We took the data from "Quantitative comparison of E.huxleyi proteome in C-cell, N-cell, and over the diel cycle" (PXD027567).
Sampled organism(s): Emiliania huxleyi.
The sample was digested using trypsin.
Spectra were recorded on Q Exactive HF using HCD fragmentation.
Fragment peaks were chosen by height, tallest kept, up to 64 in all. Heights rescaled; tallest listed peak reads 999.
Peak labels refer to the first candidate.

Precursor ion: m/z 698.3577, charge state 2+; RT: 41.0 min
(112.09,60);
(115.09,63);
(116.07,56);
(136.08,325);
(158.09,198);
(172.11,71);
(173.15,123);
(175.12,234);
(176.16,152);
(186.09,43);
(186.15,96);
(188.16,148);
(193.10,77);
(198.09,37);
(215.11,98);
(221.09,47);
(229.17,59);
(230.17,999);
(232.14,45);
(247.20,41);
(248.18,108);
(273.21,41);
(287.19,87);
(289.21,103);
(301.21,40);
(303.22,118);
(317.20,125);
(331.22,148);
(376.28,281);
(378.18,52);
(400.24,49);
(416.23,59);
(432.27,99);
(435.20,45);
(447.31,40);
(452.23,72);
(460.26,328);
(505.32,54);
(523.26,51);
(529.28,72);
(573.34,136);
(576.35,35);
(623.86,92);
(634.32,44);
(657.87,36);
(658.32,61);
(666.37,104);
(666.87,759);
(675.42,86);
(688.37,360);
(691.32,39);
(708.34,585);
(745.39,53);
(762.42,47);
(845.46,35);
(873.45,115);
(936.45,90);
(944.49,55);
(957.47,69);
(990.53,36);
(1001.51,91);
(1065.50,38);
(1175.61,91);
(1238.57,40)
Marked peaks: 175.12 -> y1; 232.14 -> y2; 452.23 -> y4; 523.26 -> y5; 708.34 -> y7; 936.45 -> y9; 1065.50 -> y10; 331.22 -> b1; 460.26 -> b2; 573.34 -> b3; 688.37 -> b4; 745.39 -> b5; 873.45 -> b6; 944.49 -> b7; 1001.51 -> b8; 158.09 -> y1-NH3; 215.11 -> y2-NH3; 378.18 -> y3-NH3; 435.20 -> y4-NH3; 691.32 -> y7-NH3; 303.22 -> a1; 432.27 -> a2; 845.46 -> a6; 186.09 -> int. GQ; 193.10 -> int. GY-CO; 221.09 -> int. GY; 112.09 -> imm. R-NH3; 136.08 -> imm. Y; 230.17 -> whole tag
ID: (tmt)-TELDGQAGYGR 0.99
Formula: C56[13C]4H95N16[15N]O21; Precursor mass error: +1.1 ppm; Explained intensity: 58%; Backbone bonds with an ion: 10 of 10; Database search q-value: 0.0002; Precursor neutral mass: 1394.701 Da; Order not fixed by the main ion series: none